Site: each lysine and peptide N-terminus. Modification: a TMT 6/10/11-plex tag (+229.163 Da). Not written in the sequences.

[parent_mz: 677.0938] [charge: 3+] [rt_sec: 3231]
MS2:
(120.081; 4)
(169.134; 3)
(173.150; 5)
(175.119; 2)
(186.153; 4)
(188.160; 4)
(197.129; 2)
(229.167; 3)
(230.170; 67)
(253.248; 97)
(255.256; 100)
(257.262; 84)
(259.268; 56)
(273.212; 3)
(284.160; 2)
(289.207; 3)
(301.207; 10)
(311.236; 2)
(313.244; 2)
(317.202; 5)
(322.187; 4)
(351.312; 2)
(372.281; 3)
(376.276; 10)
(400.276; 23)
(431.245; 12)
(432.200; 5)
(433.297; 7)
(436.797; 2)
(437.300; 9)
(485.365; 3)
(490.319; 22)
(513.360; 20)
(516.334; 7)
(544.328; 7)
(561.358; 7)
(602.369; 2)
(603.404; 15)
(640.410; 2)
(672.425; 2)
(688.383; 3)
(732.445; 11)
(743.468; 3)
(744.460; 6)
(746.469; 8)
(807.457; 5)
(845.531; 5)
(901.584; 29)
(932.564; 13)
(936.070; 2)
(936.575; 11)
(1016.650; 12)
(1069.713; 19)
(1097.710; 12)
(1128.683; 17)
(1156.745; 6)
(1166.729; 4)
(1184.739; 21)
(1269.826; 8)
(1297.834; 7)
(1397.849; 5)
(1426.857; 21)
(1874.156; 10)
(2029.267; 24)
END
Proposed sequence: SNLKPVSLELGGK (99%)
Formula: C83[13C]12H164N19[15N]3O25
Cleavages seen: 11 of 12
Residues whose order the peaks leave open: P5-V6
Ion assignments:
intact tag	230.17
b4	901.58
precursor	2029.27
y3	490.32
b9	1426.86
b7	1184.74
a6	1069.71
y9	1128.68
y4	603.40
y7	932.56
b6	1097.71
b2	431.25
y5	732.45
y1	376.28
a8	1269.83
b8	1297.83
a3	516.33
b3	544.33
y2	433.30
a7	1156.75
b1	317.20
y6	845.53
b7-H2O	1166.73
a1	289.21
y10++	743.47
b8-H2O++	640.41
PVS internal	284.16

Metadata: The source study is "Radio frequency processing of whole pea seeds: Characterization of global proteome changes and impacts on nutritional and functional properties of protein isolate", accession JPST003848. Sample source (organism): Lathyrus oleraceus subsp. oleraceus. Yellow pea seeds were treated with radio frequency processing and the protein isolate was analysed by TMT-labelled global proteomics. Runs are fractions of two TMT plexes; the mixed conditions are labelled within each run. Sample details: material: seed protein isolate. The protease here was trypsin. Instrument = Q Exactive.